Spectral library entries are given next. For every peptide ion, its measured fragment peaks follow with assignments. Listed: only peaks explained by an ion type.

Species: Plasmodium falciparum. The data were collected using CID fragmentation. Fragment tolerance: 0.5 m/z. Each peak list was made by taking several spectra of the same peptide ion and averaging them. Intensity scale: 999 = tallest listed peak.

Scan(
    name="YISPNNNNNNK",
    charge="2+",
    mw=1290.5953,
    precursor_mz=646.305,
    ms2=[(249.15, 133, "a2"), (277.16, 74, "b2"), (364.14, 88, "b3"), (365.22, 12, "b3 isotope"), (416.41, 32, "y7^2+"), (464.92, 372, "y8^2+"), (489.43, 31, "y4"), (499.56, 116, "y9-H2O^2+"), (508.40, 999, "y9^2+"), (603.42, 56, "y5"), (637.63, 423, "precursor-H2O^2+"), (717.24, 43, "y6"), (718.41, 23, "y6 isotope"), (928.43, 323, "y8"), (929.47, 98, "y8 isotope"), (998.54, 25, "y9-NH3"), (999.47, 16, "y9-NH3 isotope"), (1015.37, 353, "y9"), (1016.39, 121, "y9 isotope")]
)
Certainty: high